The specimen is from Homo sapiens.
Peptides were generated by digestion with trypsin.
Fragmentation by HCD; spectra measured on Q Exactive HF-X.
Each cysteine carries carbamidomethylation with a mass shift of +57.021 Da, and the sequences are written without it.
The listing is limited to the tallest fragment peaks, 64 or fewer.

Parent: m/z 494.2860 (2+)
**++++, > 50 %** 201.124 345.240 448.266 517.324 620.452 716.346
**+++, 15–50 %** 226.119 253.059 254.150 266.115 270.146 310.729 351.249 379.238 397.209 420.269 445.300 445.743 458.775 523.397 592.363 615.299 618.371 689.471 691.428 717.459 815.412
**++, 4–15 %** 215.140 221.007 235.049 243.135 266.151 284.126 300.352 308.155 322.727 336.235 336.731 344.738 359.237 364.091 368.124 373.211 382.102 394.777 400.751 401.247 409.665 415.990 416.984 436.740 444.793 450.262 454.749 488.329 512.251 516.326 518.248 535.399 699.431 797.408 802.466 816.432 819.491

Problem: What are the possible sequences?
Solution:
1. TVS(ph)PPIR(+6)K(+4) (very strong, 99%)

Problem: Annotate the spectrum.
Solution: 201.124 -> b2 | 270.146 -> b3-H3PO4 | 310.729 -> y5++ | 345.240 -> y6-H3PO4++ | 368.124 -> b3 | 394.777 -> y7-H3PO4++ | 445.300 -> p-H3PO4++ | 523.397 -> y4 | 620.452 -> y5 | 689.471 -> y6-H3PO4

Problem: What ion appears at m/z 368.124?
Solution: The ion observed at m/z 368.124 is b3. It represents the first 3 residues (TVS), charge 1+.

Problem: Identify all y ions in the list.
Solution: y4 and y5.